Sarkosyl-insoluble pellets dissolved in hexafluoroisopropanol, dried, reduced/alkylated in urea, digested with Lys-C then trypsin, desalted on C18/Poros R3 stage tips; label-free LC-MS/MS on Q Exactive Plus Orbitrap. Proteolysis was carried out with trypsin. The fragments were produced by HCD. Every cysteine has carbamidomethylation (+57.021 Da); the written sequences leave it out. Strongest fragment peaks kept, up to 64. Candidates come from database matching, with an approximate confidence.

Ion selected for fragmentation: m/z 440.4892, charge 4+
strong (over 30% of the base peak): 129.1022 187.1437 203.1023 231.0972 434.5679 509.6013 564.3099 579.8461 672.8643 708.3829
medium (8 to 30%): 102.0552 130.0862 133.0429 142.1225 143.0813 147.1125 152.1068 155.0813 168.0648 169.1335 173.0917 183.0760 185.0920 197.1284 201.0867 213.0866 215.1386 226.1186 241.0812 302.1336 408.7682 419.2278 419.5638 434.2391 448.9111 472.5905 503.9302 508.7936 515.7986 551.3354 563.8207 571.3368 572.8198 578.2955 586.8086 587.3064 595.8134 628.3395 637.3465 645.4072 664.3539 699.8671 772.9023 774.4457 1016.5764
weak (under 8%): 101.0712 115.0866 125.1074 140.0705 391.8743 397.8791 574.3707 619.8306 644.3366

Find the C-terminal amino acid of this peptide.
Lysine, written K.

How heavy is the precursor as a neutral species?
Neutral mass: 1757.928 Da; formula: (m/z − 1.00728) × 4.

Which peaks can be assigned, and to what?
147.11 [y1 +K], 574.37 [y5], 645.41 [y6 +A], 774.45 [y7 +E], 1016.58 [y9 +NK], 508.79 [y9 2+], 572.82 [y10 2+ +Q], 637.35 [y11 2+ +E], 672.86 [y12 2+ +A], 448.91 [y12 3+], 708.38 [y13 2+ +A], 472.59 [y13 3+], 772.90 [y14 2+ +E], 215.14 [b2 +LT], 129.10 [y1-H2O], 130.09 [y1-NH3], 563.82 [y10-H2O 2+], 564.31 [y10-NH3 2+], 628.34 [y11-H2O 2+], 664.35 [y12-NH3 2+], 699.87 [y13-NH3 2+], 197.13 [b2-H2O], 187.14 [a2], 115.09 [AA-CO internal], 143.08 [AA internal], 173.09 [EA-CO internal], 183.08 [EA-H2O internal], 201.09 [EA internal], 203.10 [TE-CO internal], 213.09 [TE-H2O internal], 231.10 [TE internal], 302.13 [TEA internal], 101.07 [Q immonium], 102.06 [E immonium]

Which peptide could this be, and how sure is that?
LTEAAEQNKEAIRSAK
P(correct): 0.99

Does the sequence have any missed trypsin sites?
The number of missed sites is 2: after K9 and R13.